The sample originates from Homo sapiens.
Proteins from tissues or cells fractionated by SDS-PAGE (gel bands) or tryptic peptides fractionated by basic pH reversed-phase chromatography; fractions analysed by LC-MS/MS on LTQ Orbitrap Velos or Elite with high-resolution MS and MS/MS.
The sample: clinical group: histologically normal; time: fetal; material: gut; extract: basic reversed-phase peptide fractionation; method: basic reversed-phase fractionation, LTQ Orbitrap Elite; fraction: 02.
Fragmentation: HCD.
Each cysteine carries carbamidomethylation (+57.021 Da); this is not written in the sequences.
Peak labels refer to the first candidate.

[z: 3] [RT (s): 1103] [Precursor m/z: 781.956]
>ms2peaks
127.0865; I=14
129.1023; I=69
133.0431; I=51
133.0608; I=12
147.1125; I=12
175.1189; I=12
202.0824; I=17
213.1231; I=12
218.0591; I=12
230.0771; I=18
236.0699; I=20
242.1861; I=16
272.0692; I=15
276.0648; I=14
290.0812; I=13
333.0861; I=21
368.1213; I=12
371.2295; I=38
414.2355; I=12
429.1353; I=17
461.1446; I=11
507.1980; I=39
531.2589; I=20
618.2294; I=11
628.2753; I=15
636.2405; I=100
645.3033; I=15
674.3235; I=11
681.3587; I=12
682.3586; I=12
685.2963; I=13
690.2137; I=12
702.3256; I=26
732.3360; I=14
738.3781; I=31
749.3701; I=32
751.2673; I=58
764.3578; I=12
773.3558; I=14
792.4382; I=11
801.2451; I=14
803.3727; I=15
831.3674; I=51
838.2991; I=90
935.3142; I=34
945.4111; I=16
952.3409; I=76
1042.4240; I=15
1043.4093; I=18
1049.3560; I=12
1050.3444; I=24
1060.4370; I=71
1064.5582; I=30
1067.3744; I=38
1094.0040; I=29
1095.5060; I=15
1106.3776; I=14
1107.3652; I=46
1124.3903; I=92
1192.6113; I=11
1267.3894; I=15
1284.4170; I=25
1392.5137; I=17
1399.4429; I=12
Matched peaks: 236.07 is y2 +CG; 507.20 is y4 +RD; 636.24 is y5 +E; 751.27 is y6 +D; 838.30 is y7 +S; 952.34 is y8 +N; 1067.37 is y9 +D; 1124.39 is y10 +G; 1284.42 is y11 +C; 1399.44 is y12 +D; 242.19 is b2 +KL; 371.23 is b3 +E; 531.26 is b4 +C; 645.30 is b5 +N; 702.33 is b6 +G; 831.37 is b7 +E; 945.41 is b8 +N; 1060.44 is b9 +D; 1392.51 is b12 +CGD; 218.06 is y2-H2O; 333.09 is y3-H2O; 618.23 is y5-H2O; 935.31 is y8-NH3; 1049.36 is y9-H2O; 1050.34 is y9-NH3; 1106.38 is y10-H2O; 1107.37 is y10-NH3; 1267.39 is y11-NH3; 628.28 is b5-NH3; 685.30 is b6-NH3; 1042.42 is b9-H2O; 1043.41 is b9-NH3; 803.37 is a7; 202.08 is internal NS; 230.08 is internal ND; 272.07 is internal EC-H2O; 276.06 is internal DC; 290.08 is internal EC; 461.14 is internal ECNG; 133.04 is Imm-C(cam)
Assignment: KLECNGENDCGDNSDERDCG (99%)
Elemental formula: C85H134N30O42S3
Explained intensity: 74%
Bond coverage: 16 of 19
Source protein: Complement component C6 (C6, P13671)
Position in protein: 155-174